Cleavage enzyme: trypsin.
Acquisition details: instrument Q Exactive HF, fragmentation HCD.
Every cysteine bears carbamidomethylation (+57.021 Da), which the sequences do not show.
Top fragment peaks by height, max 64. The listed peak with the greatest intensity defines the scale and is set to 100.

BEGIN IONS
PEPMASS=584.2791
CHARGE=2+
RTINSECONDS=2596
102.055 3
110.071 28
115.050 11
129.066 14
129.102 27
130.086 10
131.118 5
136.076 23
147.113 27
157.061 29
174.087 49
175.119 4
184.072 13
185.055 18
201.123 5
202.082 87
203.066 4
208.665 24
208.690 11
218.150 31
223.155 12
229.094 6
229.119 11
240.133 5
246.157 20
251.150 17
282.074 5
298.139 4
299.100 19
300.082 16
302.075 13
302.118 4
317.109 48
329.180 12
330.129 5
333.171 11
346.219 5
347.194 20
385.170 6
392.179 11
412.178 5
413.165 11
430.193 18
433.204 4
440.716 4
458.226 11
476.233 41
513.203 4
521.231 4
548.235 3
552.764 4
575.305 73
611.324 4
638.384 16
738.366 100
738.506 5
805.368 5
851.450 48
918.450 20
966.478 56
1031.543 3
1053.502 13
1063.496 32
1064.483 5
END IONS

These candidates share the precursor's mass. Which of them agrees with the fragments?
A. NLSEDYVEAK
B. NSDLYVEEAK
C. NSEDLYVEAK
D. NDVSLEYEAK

Answer: B
b and y ions matched to peaks: 4 for A, 12 for B, 6 for C and 4 for D.

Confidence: 99%
Ions assigned:
102.055 immonium E
129.102 y1-H2O
130.086 y1-NH3
136.076 immonium Y
147.113 y1
174.087 a2
184.072 b2-H2O
185.055 b2-NH3
201.123 y2-NH3
202.082 b2
203.066 internal-SD
218.150 y2
229.119 internal-DL
299.100 b3-H2O
300.082 b3-NH3
317.109 b3
329.180 y3-H2O
330.129 internal-EEA
347.194 y3
392.179 internal-DLY
413.165 b4-NH3
430.193 b4
458.226 y4-H2O
476.233 y4
575.305 y5
738.366 y6
851.450 y7
966.478 y8
1053.502 y9
Probably co-isolated: HLLGVTDEER (2+, m/z 584.80): y1 175.119, b2 251.150, y3 433.204, y7 805.368, y8 918.450, y9 1031.543